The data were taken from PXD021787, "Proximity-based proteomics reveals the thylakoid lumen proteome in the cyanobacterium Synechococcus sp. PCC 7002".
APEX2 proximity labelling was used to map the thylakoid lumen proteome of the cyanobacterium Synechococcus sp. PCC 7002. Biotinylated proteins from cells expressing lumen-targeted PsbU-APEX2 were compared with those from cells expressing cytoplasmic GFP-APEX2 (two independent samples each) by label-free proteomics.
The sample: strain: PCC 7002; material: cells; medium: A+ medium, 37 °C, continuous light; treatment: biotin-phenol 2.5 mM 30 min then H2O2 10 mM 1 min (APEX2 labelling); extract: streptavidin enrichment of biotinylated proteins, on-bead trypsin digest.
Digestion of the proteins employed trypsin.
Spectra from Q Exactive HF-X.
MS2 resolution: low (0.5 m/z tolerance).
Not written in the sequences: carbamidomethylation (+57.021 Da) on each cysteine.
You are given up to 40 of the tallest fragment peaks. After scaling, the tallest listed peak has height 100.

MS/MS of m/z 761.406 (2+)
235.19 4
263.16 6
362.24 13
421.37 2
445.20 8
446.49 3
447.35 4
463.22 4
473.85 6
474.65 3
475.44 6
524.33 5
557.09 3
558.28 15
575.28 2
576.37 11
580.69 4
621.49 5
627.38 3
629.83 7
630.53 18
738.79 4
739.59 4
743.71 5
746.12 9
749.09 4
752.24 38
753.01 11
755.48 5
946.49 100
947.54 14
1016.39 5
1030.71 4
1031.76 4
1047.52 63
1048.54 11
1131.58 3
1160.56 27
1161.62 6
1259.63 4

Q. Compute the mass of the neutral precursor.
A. Evaluating 2 × (m/z − 1.00728) gives 1520.797 Da.

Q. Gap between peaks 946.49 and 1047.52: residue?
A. Gap 101.03: threonine (T), residue mass 101.05.

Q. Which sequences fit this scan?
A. VYVITPNNEAFVR (99%)

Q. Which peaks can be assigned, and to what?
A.
946.49,y8
1047.52,y9
752.24,prec-H2O++
1160.56,y10
630.53,y11++
558.28,b5-H2O
947.54,y8 iso1
362.24,b3
1048.54,y9 iso1
576.37,b5
263.16,b2
473.85,y8++
1161.62,y10 iso1
524.33,y9++
235.19,a2
447.35,a4
1259.63,y11
421.37,y3

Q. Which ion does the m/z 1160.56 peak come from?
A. m/z 1160.56 represents y10, namely the last 10 residues (ITPNNEAFVR), charge 1+.